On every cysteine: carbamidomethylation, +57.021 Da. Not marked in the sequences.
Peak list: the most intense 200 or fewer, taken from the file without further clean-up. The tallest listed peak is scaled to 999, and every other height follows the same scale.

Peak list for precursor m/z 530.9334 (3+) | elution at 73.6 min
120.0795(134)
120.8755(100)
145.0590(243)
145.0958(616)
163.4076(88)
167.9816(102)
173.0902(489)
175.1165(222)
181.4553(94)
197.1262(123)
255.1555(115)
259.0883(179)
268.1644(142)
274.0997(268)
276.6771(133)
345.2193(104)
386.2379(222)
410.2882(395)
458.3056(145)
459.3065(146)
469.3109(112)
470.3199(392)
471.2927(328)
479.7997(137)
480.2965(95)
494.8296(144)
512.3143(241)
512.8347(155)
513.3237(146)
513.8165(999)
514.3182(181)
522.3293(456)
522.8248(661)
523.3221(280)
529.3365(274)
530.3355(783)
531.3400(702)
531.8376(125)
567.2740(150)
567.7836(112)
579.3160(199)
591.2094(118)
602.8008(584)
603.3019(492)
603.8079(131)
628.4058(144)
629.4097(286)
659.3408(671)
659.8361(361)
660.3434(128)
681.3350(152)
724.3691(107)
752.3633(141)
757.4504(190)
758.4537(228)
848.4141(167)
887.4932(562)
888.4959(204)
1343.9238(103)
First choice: SGELAERPGDSFLGR
Probability: 99%
Calculated mass: 1589.7798 Da | Precursor mass error: -0.9 ppm | Explained intensity: 21% | Bond coverage: 7 of 14 | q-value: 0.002 | Measured neutral mass: 1589.778 Da | Residues whose order the peaks leave open: S1-G2, A5-R7, P8-D10, S11-F12, L13-G14
Marked peaks:
- 120.0795: imm F
- 145.0590: b2
- 175.1165: y1
- 274.0997: b3
- 345.2193: y3
- 579.3160: y5
- 602.8008: y11²⁺
- 603.3019: y11²⁺ 13C
- 603.8079: y11²⁺ 13C2
- 659.3408: y12²⁺
- 848.4141: y8
Another precursor seems to contribute: TAEEVAALVR [z=2] - b2 173.0902, y4 458.3056, y5 529.3365, y6 628.4058, y7 757.4504

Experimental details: Recorded for this sample: organism: Nicotiana benthamiana. The protease used was trypsin. Instrument used: Orbitrap Exploris 480. Fragmentation used: HCD.